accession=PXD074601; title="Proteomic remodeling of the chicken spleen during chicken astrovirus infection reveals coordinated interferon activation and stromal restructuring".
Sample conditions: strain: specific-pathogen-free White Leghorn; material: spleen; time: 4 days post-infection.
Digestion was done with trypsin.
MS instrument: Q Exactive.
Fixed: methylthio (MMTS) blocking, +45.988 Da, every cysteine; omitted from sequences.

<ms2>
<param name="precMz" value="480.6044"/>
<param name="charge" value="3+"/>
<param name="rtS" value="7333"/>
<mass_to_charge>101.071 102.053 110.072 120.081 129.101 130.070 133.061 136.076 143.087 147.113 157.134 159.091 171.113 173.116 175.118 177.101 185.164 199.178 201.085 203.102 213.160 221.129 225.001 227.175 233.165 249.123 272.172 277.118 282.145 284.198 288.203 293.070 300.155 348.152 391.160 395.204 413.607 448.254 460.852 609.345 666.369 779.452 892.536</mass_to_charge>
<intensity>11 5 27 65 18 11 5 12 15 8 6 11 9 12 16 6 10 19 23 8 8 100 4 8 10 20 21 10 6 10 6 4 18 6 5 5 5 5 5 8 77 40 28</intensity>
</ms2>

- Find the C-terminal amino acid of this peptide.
  Arginine (R).

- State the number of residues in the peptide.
  It has 13 residues.

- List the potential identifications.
  #1 TFEAVLLGSLHPR: almost certain

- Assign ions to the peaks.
  221.129 is a2 | 666.369 is y6 | 120.081 is immonium F | 779.452 is y7 | 892.536 is y8 | 110.072 is immonium H | 201.085 is internal-EA | 272.172 is y2 | 249.123 is b2 | 300.155 is internal-EAV | 175.118 is y1 | 185.164 is internal-VL-CO | 284.198 is internal-AVL | 277.118 is internal-FE | 171.113 is internal-AV | 227.175 is internal-LL | 213.160 is internal-VL | 609.345 is y5 | 282.145 is internal-EAV-H2O | 395.204 is internal-GSLH

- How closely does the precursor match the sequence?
  Calculated m/z 480.6050 implies an error of -1.3 ppm.